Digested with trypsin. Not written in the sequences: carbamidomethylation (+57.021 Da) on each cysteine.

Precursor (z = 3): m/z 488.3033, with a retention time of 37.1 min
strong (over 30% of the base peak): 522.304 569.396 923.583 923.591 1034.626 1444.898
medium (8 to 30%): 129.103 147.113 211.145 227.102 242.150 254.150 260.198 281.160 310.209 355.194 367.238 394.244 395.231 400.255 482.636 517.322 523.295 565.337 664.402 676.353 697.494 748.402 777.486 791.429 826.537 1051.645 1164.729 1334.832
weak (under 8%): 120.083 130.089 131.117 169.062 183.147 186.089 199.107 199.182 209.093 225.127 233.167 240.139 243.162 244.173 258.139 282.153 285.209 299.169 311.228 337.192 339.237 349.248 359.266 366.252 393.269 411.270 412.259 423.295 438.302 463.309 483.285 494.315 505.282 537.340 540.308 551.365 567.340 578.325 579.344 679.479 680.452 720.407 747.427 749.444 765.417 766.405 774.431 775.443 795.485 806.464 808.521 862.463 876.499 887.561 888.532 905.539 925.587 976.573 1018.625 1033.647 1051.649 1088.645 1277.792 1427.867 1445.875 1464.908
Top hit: QGLLQPEKPIVLK
Confidence: 75%
Alternative assignments: QGILQPEKPIVLK (confidence 25%)
Peak assignments for the first candidate: y1-H2O = 129.103 | y1-NH3 = 130.089 | y1 = 147.113 | b2-NH3 = 169.062 | int. PI-CO = 183.147 | b2 = 186.089 | int. PE-CO = 199.107 | int. PE-H2O = 209.093 | int. PI = 211.145 | int. PE = 227.102 | int. LQ = 242.150 | y2-NH3 = 243.162 | int. EK = 258.139 | y2 = 260.198 | b3-H2O = 281.160 | b3-NH3 = 282.153 | y5++ = 285.209 | b3 = 299.169 | int. PIV = 310.209 | int. PEK-H2O = 337.192 | int. KPI = 339.237 | y6++ = 349.248 | int. PEK = 355.194 | y3 = 359.266 | b4-H2O = 394.244 | b4-NH3 = 395.231 | b4 = 412.259 | int. PIVL = 423.295 | int. KPIV = 438.302 | parent-NH3+++ = 482.636 | y9-H2O++ = 517.322 | b5-H2O = 522.304 | b5-NH3 = 523.295 | b5 = 540.308 | int. PEKPI = 565.337 | y5 = 569.396 | int. PEKPIV = 664.402 | y6-NH3 = 680.452 | y6 = 697.494 | b7-H2O = 748.402 | b7 = 766.405 | y7-H2O = 808.521 | y7 = 826.537 | b8-H2O = 876.499 | y8 = 923.591 | y9-H2O = 1033.647 | y9-NH3 = 1034.626 | y9 = 1051.649 | y10 = 1164.729 | y11 = 1277.792 | y12 = 1334.832